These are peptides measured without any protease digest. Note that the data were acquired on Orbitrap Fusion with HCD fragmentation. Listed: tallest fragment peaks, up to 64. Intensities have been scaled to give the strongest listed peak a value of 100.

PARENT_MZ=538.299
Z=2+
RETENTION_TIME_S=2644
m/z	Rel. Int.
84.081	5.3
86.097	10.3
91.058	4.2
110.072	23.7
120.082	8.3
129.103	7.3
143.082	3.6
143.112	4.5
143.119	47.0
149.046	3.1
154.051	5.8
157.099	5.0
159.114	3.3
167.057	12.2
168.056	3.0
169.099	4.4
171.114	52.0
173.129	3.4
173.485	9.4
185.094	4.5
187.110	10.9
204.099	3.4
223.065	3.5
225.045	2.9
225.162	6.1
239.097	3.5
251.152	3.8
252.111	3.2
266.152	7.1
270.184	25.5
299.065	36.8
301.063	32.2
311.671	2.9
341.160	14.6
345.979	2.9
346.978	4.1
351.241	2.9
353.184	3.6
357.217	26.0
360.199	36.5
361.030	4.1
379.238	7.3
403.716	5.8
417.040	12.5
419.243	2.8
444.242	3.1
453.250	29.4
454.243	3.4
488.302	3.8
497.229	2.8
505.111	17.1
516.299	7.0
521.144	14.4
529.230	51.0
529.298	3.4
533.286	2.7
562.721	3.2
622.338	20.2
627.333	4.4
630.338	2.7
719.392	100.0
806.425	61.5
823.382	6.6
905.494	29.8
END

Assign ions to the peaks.
y7: 719.392
y8: 806.425
b2: 171.114
a2: 143.119
y7²⁺: 360.199
y9: 905.494
y9²⁺: 453.250
b4: 357.217
b3: 270.184
imm. H: 110.072
y6: 622.338
y3: 341.160
VS internal: 187.110
imm. L/I: 86.097
PPAL internal: 379.238
PPA internal: 266.152
PPALH internal: 516.299
y8²⁺: 403.716
SP-CO internal: 157.099
SP internal: 185.094
PA internal: 169.099
LH internal: 251.152
SPPA internal: 353.184
y2: 204.099
y4: 454.243
precursor-H2O²⁺: 529.298
VS-CO internal: 159.114
HN internal: 252.111
y9-H2O²⁺: 444.242
y6²⁺: 311.671
PALH internal: 419.243
PALHN internal: 533.286

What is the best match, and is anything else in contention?
  AVVSPPALHNA (confident, 99%)

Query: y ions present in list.
y2, y3, y4, y6, y7, y8 and y9.

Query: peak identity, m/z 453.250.
Ion: y9²⁺. m/z: 453.250. Corresponds to the last 9 residues (VSPPALHNA), charge 2+.

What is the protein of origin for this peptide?
Bromodomain-containing protein 4 (BRD4, O60885), residues 855 to 865.

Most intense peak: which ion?
What appears at m/z 719.392 is y7, namely the last 7 residues (PPALHNA), charge 1+.